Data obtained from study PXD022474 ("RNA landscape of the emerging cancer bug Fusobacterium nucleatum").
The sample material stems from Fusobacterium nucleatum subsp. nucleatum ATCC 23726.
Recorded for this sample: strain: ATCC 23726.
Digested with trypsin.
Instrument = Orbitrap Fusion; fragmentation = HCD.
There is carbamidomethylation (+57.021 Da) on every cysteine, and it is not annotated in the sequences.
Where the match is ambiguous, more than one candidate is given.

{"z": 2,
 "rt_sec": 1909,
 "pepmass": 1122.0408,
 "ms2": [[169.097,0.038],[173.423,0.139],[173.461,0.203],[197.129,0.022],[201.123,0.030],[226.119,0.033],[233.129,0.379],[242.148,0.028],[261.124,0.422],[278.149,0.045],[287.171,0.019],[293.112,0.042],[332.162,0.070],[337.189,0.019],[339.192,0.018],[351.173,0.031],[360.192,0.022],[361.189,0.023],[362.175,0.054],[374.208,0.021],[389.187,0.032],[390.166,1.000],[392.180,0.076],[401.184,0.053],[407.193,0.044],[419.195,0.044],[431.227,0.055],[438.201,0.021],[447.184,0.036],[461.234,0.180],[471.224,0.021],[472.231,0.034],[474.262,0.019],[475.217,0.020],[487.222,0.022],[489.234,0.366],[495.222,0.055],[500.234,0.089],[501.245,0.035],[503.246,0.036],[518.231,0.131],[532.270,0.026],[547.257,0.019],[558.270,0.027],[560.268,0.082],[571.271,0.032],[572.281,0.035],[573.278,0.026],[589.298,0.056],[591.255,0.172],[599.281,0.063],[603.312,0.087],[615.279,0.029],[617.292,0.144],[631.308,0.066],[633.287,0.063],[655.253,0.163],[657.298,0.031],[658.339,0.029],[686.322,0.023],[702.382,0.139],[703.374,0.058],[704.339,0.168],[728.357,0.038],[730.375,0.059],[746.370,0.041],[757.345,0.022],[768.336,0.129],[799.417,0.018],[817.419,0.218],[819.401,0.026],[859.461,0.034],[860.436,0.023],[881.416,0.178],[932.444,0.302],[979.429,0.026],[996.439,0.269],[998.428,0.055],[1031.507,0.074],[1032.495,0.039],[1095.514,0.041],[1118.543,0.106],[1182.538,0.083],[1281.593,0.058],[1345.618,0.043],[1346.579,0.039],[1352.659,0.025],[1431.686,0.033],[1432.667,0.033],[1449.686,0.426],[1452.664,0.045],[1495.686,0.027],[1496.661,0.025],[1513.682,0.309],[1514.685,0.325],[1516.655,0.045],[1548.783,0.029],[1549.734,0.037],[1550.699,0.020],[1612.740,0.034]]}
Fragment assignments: y3 (351.173); y4 (438.201); y5 (495.222); y6 (655.253); y7 (768.336); y8 (881.416); y9 (996.439); y10 (1095.514); y11 (1182.538); y12 (1345.618); y14 (1513.682); y14^2 (757.345); y15 (1612.740); b3 (242.148); b6 (631.308); b7 (730.375); y3-64 (287.171); y5-64 (431.227); y6-64 (591.255); y7-64 (704.339); y8-64 (817.419); y9-64 (932.444); y9-17 (979.429); y11-64 (1118.543); y14-18 (1495.686); y14-17 (1496.661); a6 (603.312); a7 (702.382); y14 M+1 (1514.685)
What it could be:
1) AGIPYEVPAYSVN(deam)IICGSGM(ox)K, 99%
Theoretical neutral mass: 2242.0650 Da; Precursor error: +0.9 ppm; Backbone bonds with an ion: 13 of 20; Source protein: Acetyl-CoA C-acetyltransferase (atoB, D5RE94); Species: Fusobacterium nucleatum